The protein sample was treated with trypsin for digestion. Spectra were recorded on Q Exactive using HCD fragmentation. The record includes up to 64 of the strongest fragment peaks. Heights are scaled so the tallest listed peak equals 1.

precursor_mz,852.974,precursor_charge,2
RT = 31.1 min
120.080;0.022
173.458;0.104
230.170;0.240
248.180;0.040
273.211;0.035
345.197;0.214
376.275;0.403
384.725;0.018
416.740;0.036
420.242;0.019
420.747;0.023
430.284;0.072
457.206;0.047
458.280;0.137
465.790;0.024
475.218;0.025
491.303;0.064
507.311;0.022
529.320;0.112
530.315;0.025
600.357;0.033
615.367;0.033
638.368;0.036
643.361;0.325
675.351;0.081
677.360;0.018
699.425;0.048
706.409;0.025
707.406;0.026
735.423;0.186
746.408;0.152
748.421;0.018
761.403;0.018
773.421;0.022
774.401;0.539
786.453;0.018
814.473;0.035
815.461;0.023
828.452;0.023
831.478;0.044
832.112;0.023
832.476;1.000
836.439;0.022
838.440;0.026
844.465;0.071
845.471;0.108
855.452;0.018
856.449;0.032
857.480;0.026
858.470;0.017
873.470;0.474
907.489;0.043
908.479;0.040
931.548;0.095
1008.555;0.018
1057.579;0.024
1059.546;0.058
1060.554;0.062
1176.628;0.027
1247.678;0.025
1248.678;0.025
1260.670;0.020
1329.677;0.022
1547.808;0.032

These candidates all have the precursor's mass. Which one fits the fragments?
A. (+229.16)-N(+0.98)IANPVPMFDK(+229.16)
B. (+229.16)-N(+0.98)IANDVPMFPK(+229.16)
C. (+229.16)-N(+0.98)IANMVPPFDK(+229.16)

C.

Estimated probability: 0.99
Matched peaks: y1 = 376.28; y2 = 491.30; y3 = 638.37; y4 = 735.42; y5 = 832.48; y5++ = 416.74; y6 = 931.55; y8 = 1176.63; b1 = 345.20; b2 = 458.28; b3 = 529.32; b4 = 643.36; b5 = 774.40; b6 = 873.47; b10 = 1329.68; y5-H2O = 814.47; b6-H2O = 855.45; b6-NH3 = 856.45; a2 = 430.28; a4 = 615.37; a5 = 746.41; a6 = 845.47; precursor-NH3++ = 844.47; int(PPFD) = 457.21; imm F = 120.08; tag ion = 230.17